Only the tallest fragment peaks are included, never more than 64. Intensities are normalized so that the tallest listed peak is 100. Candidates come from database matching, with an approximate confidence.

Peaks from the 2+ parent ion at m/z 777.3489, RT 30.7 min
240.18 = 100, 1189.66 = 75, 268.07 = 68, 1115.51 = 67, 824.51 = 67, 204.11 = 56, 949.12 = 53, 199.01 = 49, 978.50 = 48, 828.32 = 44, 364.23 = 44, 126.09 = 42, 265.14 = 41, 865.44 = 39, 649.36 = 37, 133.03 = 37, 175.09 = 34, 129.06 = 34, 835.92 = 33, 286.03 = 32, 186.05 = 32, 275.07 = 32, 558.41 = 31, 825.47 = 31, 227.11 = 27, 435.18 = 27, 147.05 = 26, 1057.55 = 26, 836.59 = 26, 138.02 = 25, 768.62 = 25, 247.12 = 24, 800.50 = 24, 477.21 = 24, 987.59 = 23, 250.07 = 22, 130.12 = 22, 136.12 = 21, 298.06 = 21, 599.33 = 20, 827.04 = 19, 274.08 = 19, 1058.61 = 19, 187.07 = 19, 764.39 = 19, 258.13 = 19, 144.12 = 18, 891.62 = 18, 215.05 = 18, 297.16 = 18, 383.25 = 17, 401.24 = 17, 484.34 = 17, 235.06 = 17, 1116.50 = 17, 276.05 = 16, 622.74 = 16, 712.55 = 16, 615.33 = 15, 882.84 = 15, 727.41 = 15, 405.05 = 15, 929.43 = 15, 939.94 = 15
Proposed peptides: {"EYC(cam)NYPHLLC(cam)GK": "confident"}
Monoisotopic mass: 1552.6803 Da
Intensity explained: 26%
Backbone bonds with an ion: 7 of 11
Order not fixed by the main ion series: E1-N4, H7-L8
Fragment ions: 824.51 is y7, 204.11 is y2, 364.23 is y3, 265.14 is a2, 129.06 is y1-18, 186.05 is y2-18, 275.07 is b2-18, 825.47 is y7 isotope, 435.18 is b3-18, 147.05 is y1, 768.62 is prec-18^2, 477.21 is y4, 987.59 is y8, 136.12 is immonium Y, 727.41 is y6

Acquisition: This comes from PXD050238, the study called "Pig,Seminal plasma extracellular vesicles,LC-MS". Species sampled: Sus scrofa domesticus. Conditions of this sample: strain: Yorkshire; material: seminal plasma extracellular vesicles; extract: ultracentrifugation-isolated vesicles, urea lysis, FASP trypsin digest. Protease used: trypsin. The instrument was Orbitrap Fusion, and the fragmentation method was HCD. The fragment scans are low resolution (about ±0.5 m/z).